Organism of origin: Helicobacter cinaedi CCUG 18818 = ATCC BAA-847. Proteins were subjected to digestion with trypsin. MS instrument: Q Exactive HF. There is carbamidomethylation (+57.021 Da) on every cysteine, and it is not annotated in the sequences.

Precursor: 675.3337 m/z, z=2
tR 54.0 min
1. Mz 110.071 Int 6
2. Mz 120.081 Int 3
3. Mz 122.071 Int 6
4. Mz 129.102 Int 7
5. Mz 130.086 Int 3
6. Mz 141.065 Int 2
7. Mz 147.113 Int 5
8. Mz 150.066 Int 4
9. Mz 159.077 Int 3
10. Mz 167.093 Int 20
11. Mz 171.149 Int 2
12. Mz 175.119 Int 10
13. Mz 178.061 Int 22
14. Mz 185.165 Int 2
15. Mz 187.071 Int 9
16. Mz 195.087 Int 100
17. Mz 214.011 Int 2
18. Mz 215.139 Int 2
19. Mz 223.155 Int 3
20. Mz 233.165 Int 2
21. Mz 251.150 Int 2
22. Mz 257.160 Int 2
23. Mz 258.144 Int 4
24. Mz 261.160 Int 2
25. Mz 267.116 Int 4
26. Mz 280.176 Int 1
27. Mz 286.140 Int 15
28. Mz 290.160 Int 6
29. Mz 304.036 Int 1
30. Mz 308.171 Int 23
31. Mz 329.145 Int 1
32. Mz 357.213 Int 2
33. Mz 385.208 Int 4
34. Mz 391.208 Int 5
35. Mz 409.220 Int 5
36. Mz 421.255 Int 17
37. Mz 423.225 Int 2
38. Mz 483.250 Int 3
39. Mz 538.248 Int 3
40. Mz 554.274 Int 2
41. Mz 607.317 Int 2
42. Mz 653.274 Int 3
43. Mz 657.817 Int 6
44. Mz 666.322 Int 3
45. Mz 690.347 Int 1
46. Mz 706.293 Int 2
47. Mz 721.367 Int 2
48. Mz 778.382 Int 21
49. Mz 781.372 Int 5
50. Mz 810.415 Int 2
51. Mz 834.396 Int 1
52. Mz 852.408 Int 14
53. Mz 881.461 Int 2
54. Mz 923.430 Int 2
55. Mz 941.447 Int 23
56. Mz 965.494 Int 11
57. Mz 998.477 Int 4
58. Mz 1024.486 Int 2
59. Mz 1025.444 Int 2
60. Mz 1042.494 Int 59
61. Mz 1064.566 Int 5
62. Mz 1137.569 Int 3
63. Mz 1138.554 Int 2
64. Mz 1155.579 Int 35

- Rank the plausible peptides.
  GHITYGNADFVR
Confidence: 0.99

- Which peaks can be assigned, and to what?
    175.12 y1
  421.26 y3
  607.32 y5
  721.37 y6
  778.38 y7
  941.45 y8
  1042.49 y9
  1155.58 y10
  195.09 b2
  308.17 b3
  409.22 b4
  257.16 y2-NH3
  923.43 y8-H2O
  1024.49 y9-H2O
  1137.57 y10-H2O
  1138.55 y10-NH3
  290.16 b3-H2O
  391.21 b4-H2O
  554.27 b5-H2O
  167.09 a2
  280.18 a3
  666.32 p-H2O^2
  159.08 internal AD-CO
  187.07 internal AD
  215.14 internal IT
  223.16 internal HI-CO
  251.15 internal HI
  110.07 immonium H
  120.08 immonium F